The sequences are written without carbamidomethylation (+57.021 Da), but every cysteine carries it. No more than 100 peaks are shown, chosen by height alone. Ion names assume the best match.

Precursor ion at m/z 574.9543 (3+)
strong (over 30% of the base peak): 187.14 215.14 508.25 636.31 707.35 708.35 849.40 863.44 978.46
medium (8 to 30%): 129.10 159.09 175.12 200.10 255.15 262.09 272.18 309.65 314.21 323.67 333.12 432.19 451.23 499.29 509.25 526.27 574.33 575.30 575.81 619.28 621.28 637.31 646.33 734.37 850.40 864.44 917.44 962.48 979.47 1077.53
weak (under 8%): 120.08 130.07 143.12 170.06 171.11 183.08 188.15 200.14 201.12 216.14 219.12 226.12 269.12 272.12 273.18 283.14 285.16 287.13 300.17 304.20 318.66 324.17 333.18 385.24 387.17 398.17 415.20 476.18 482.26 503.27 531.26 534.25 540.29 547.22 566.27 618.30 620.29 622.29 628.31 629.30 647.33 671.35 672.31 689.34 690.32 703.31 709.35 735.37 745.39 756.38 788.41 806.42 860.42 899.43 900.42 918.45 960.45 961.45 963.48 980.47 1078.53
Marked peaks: 175.12 y1 +R; 451.23 y3 +FE; 226.12 y3++; 508.25 y4 +G; 636.31 y5 +Q; 318.66 y5++; 707.35 y6 +A; 806.42 y7 +V; 863.44 y8 +G; 978.46 y9 +D; 1077.53 y10 +V; 215.14 b2 +TL; 314.21 b3 +V; 385.24 b4 +A; 499.29 b5 +N; 646.33 b6 +M[Oxidation]; 745.39 b7 +V; 860.42 b8 +D; 917.44 b9 +G; 287.13 y2-NH3; 618.30 y5-H2O; 619.28 y5-NH3; 309.65 y5-H2O++; 689.34 y6-H2O; 690.32 y6-NH3; 960.45 y9-H2O; 961.45 y9-NH3; 482.26 b5-NH3; 628.31 b6-H2O; 629.30 b6-NH3; 899.43 b9-H2O; 900.42 b9-NH3; 187.14 a2; 143.12 VA-CO internal; 171.11 VA internal; 200.10 AQ internal; 262.09 NM[Oxidation] internal; 272.12 VDG internal; 285.16 VAN internal; 333.12 ANM[Oxidation] internal; 432.19 VANM[Oxidation] internal; 476.18 NM[Oxidation]VD internal; 120.08 F immonium; 188.15 a2 isotope; 216.14 b2 isotope; 509.25 y4 isotope; 620.29 y5-NH3 isotope; 637.31 y5 isotope; 647.33 b6 isotope; 708.35 y6 isotope; 709.35 y6 2nd isotope; 864.44 y8 isotope; 918.45 b9 isotope; 979.47 y9 isotope; 980.47 y9 2nd isotope; 1078.53 y10 isotope
Proposed peptide: TLVANM[Oxidation]VDGVAQGFER
Posterior probability: 99%
Modified residues: oxidation on M6; Elemental formula: C73H119N21O25S; Theoretical neutral mass: 1721.8407 Da; Error: +0.2 ppm; Cleavages seen: 13 of 15; From protein: Large ribosomal subunit protein uL6 (rplF, P73306); Position in protein: 70-85; Order taken from the database: T1-L2, F14-E15

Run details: In terms of species, the sample is from Synechocystis sp. PCC 6803 substr. GT-I. Sample conditions: strain: PCC 6803 substrain GT-I; material: cells; medium: BG-11; setting: turbidostat photobioreactor, artificial day-night light regime, 7% CO2. The protein sample was treated with trypsin for digestion. Fragment spectra were generated by HCD and measured on Q Exactive HF.